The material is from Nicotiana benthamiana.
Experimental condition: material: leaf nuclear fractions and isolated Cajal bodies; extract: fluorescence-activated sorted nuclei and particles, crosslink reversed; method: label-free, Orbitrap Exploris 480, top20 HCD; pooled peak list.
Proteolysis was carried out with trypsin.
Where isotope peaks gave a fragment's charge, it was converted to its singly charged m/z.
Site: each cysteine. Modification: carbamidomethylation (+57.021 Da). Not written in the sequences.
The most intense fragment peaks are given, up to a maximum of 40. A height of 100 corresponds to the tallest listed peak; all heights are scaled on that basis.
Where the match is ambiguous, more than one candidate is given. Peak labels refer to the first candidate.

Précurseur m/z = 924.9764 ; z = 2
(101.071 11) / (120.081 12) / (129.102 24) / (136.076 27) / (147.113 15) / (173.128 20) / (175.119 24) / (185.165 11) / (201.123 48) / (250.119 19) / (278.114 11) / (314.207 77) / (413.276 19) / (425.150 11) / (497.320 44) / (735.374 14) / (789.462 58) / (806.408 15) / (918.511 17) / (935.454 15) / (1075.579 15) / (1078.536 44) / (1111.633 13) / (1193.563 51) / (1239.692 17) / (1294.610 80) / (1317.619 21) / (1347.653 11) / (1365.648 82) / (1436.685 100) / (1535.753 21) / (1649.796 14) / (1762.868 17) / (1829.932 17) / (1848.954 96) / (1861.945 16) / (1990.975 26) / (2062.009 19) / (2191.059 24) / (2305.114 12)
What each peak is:
y1+ 175.119
y6+ 789.462
y7+ 918.511
y8+ 1078.536
y9+ 1193.563
y10+ 1294.610
y11+ 1365.648
y12+ 1436.685
y13+ 1535.753
b2+ 201.123
b3+ 314.207
b4+ 413.276
a2+ 173.128
parent+ 1848.954
imm Q 101.071
imm Y 136.076
Peptide: SLLVAATDCEPQYLIR
Reliability: 99%
Formula: C81H133N21O26S | Calculated mass: 1847.9451 Da | Mass error: -3.7 ppm | Cleavages seen: 10 of 15 | Measured neutral mass: 1847.938 Da